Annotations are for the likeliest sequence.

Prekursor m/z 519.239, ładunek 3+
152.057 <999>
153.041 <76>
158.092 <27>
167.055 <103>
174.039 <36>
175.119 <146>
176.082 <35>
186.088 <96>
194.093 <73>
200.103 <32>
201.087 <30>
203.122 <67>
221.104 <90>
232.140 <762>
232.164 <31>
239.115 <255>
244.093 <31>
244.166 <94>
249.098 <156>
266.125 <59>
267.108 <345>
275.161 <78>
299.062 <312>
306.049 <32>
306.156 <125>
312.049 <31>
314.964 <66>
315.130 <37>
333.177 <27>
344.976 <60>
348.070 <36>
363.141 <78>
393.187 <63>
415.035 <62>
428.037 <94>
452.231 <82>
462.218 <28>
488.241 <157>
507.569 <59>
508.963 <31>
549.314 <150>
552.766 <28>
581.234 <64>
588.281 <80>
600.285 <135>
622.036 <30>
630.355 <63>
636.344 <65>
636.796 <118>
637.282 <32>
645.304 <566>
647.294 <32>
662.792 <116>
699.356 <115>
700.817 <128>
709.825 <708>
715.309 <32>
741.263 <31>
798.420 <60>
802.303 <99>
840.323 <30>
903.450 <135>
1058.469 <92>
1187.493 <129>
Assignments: 175.119 (y1 +R); 232.140 (y2 +G); 488.241 (y8++); 552.766 (y9++ +E); 588.281 (y10++ +A); 645.304 (y11++ +N); 709.825 (y12++ +E); 267.108 (b2 +HE); 581.234 (b5 +NAE); 741.263 (b6 +C(cam)); 840.323 (b7 +V); 662.792 (b11++); 158.092 (y1-NH3); 600.285 (y5-NH3); 699.356 (y6-NH3); 798.420 (y7-NH3); 636.796 (y11-NH3++); 700.817 (y12-H2O++); 249.098 (b2-H2O); 363.141 (b3-H2O); 239.115 (a2); 186.088 (int NA); 201.087 (int AE); 244.093 (int EN); 315.130 (int ENA)
Candidates: {"HENAEC(cam)VVNRDGR": "very strong"}
PTMs: carbamidomethylation on C6 | Molecular formula: C60H98N24O23S | Calculated monoisotopic mass: 1554.6957 Da | Bonds covered: 9 of 12 | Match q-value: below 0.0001 | From protein: Twin-arginine translocation pathway signal sequence domain protein (SPO1860, Q5LSA8) | Residues: 327-339 | Observed mass: 1554.695 Da

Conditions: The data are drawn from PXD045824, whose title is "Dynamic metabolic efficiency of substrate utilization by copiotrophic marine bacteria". Species in the dataset: Alteromonas macleodii and Ruegeria pomeroyi DSS-3. Sample details: strain: DSS-3; material: cells; medium: glucose + acetate. The proteins were cleaved with trypsin. The peptides were measured on Orbitrap Fusion.